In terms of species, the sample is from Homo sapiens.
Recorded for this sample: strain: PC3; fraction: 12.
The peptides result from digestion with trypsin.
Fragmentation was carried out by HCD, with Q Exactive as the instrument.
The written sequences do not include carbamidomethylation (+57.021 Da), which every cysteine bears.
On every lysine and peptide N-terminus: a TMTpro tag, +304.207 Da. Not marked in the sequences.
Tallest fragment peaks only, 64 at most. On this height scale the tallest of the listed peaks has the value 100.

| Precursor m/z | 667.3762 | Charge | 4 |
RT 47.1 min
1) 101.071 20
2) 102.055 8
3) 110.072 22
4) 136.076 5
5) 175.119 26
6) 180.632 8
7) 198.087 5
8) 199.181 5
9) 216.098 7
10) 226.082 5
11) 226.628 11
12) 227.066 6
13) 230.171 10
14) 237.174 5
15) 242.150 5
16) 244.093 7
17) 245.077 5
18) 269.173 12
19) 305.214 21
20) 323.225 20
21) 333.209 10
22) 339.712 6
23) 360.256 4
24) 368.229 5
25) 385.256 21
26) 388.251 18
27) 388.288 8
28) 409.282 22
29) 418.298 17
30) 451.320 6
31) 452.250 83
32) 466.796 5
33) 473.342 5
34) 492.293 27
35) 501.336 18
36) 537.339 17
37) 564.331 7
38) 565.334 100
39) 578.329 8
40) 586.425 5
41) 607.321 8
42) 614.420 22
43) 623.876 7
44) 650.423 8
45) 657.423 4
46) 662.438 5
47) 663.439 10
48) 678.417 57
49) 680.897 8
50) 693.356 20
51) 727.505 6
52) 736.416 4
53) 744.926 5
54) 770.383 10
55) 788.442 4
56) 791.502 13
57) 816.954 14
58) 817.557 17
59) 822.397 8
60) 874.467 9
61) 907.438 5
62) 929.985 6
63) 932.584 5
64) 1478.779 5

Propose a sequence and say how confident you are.
- M[Oxidation]ILIQDGSQNTNVDKPLR [0.99]

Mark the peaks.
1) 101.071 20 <immonium Q>
2) 102.055 8 <unknown>
3) 110.072 22 <unknown>
4) 136.076 5 <unknown>
5) 175.119 26 <y1>
6) 180.632 8 <unknown>
7) 198.087 5 <internal SQ-H2O>
8) 199.181 5 <unknown>
9) 216.098 7 <internal SQ>
10) 226.082 5 <unknown>
11) 226.628 11 <unknown>
12) 227.066 6 <unknown>
13) 230.171 10 <unknown>
14) 237.174 5 <unknown>
15) 242.150 5 <internal IQ>
16) 244.093 7 <internal QD>
17) 245.077 5 <unknown>
18) 269.173 12 <unknown>
19) 305.214 21 <intact tag>
20) 323.225 20 <unknown>
21) 333.209 10 <unknown>
22) 339.712 6 <unknown>
23) 360.256 4 <unknown>
24) 368.229 5 <y3-NH3>
25) 385.256 21 <y3>
26) 388.251 18 <unknown>
27) 388.288 8 <unknown>
28) 409.282 22 <y4++>
29) 418.298 17 <unknown>
30) 451.320 6 <unknown>
31) 452.250 83 <b1>
32) 466.796 5 <y5++>
33) 473.342 5 <unknown>
34) 492.293 27 <unknown>
35) 501.336 18 <b2-CH4SO>
36) 537.339 17 <a2>
37) 564.331 7 <unknown>
38) 565.334 100 <b2>
39) 578.329 8 <unknown>
40) 586.425 5 <unknown>
41) 607.321 8 <unknown>
42) 614.420 22 <b3-CH4SO>
43) 623.876 7 <y8++>
44) 650.423 8 <a3>
45) 657.423 4 <unknown>
46) 662.438 5 <unknown>
47) 663.439 10 <unknown>
48) 678.417 57 <b3>
49) 680.897 8 <y9++>
50) 693.356 20 <unknown>
51) 727.505 6 <b4-CH4SO>
52) 736.416 4 <y10-NH3++>
53) 744.926 5 <y10++>
54) 770.383 10 <unknown>
55) 788.442 4 <y11++>
56) 791.502 13 <b4>
57) 816.954 14 <y12++>
58) 817.557 17 <y4>
59) 822.397 8 <unknown>
60) 874.467 9 <y13++>
61) 907.438 5 <unknown>
62) 929.985 6 <y14-NH3++>
63) 932.584 5 <y5>
64) 1478.779 5 <unknown>

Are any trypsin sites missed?
No missed sites.